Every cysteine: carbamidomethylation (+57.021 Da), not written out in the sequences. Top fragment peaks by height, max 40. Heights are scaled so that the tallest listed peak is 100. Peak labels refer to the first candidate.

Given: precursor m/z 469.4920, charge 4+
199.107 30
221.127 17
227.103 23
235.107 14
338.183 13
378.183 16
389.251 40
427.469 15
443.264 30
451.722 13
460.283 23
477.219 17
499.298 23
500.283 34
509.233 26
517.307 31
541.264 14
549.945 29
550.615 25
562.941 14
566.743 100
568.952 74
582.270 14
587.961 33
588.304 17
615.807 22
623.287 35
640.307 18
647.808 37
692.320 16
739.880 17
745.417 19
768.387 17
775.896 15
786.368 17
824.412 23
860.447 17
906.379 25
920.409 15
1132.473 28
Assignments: 389.251 y2, 517.307 y3, 745.417 y5, 860.447 y6, 739.880 y11^2, 768.387 y12^2, 587.961 y14^3, 623.287 b11^2, 499.298 y3-18, 500.283 y3-17, 541.264 internal PEGEK
Interpretation: IPEGEKVDFDDIQK(+114.04)K (fair) or IPEGEKVDFDDIQKK(+114.04) (speculative)

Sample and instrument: Species: Mus musculus. Conditions of this sample: material: tibialis anterior muscle (pooled); extract: diGly (K-ε-GG) ubiquitin remnant peptide enrichment. The peptides come from proteins digested with trypsin. Tandem mass spectra were obtained on Orbitrap Fusion Lumos by means of HCD fragmentation.